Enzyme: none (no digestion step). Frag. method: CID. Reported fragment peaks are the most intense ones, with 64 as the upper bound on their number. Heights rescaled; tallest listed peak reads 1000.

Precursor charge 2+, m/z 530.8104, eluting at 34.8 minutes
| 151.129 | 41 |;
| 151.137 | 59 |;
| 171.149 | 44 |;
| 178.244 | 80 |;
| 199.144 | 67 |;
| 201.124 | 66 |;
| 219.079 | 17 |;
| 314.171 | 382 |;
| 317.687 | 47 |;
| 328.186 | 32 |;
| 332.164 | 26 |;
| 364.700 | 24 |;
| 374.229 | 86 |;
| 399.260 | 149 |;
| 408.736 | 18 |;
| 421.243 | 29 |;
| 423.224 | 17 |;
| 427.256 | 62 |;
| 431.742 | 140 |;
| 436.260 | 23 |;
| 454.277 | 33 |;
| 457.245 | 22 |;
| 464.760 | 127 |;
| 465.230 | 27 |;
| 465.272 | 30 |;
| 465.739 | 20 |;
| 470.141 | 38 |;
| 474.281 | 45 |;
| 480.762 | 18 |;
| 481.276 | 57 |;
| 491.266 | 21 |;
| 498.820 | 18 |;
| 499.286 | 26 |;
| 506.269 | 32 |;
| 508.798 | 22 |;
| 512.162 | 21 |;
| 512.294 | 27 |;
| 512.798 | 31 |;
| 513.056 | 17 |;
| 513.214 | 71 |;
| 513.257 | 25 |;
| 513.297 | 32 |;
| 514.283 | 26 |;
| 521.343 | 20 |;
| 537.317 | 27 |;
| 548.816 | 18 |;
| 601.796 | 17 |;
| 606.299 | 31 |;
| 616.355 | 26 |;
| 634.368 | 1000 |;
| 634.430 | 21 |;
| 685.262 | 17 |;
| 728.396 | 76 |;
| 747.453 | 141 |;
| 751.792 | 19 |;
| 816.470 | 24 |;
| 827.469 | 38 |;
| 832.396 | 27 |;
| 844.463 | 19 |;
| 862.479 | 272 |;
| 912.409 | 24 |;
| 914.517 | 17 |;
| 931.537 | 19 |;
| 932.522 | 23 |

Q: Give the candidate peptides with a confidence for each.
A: VVDIPFRSK, 99%

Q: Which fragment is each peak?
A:
y4 537.317
y5 +P 634.368
y5^2 317.687
y6 +I 747.453
y6^2 374.229
y7 +D 862.479
y7^2 431.742
y8^2 +V 481.276
b2 +VV 199.144
b3 +D 314.171
b4 +I 427.256
b8 914.517
y5-H2O 616.355
y7-H2O 844.463
a2 171.149
a4 399.260
int VDI 328.186

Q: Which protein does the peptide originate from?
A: Exonuclease 3'-5' domain-containing protein 2 (EXD2, Q9NVH0), residues 287 to 295.